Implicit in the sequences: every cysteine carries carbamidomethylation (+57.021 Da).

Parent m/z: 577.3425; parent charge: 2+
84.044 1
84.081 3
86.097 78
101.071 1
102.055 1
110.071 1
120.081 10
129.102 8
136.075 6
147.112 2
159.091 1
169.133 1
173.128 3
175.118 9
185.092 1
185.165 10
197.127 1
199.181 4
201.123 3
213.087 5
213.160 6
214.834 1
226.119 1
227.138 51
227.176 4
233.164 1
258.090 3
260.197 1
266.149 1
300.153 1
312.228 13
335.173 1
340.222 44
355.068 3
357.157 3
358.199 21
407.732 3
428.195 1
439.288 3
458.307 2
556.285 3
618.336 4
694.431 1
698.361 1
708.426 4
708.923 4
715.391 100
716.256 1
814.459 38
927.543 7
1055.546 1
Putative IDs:
  (ac)-ALIVPCVAIR [secure, 99%]
Mods: acetylation on the N-terminus; Chemical formula: C52H92N14O13S; Explained intensity: 85%; Taxon: Nasonia vitripennis; Measured neutral mass: 1152.670 Da; Order taken from the database: A1-L2, V7-I9
Fragment ions: 175.118 -> y1; 458.307 -> y4; 618.336 -> y5; 715.391 -> y6; 358.199 -> y6^2; 814.459 -> y7; 407.732 -> y7^2; 927.543 -> y8; 227.138 -> b2; 340.222 -> b3; 439.288 -> b4; 698.361 -> y6-NH3; 312.228 -> a3; 169.133 -> int(VP-CO); 185.165 -> int(IV-CO); 197.127 -> int(VP); 199.181 -> int(LI-CO); 213.160 -> int(IV); 227.176 -> int(LI); 258.090 -> int(PC); 357.157 -> int(VPC); 428.195 -> int(PCVA); 86.097 -> imm(L/I)

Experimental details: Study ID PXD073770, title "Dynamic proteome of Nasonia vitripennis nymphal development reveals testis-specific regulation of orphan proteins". Origin (species): Nasonia vitripennis. Digestion: trypsin. Instrument | Q Exactive HF.